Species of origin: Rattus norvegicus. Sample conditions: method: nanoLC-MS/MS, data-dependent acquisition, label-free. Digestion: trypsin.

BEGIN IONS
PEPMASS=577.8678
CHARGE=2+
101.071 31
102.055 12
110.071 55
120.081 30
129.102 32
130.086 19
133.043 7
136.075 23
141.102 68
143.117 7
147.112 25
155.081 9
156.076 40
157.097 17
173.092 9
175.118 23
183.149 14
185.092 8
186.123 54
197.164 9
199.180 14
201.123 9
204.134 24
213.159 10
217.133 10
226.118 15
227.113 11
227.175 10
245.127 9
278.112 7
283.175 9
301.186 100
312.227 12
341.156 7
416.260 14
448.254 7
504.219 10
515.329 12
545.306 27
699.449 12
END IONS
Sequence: [Carbamidomethyl]-KLVVLPFPGK
Reliability: 60%
Competing matches: K[Carbamidomethyl]LVVLPFPGK, 25%
The peaks do not settle the modification site.
Measured neutral mass: 1153.721 Da
Marked peaks for the first candidate:
y1	147.112
y2	204.134
y3	301.186
y4	448.254
y5	545.306
b1	186.123
y1-H2O	129.102
y1-NH3	130.086
y3-H2O	283.175
int LVV	312.227
imm. F	120.081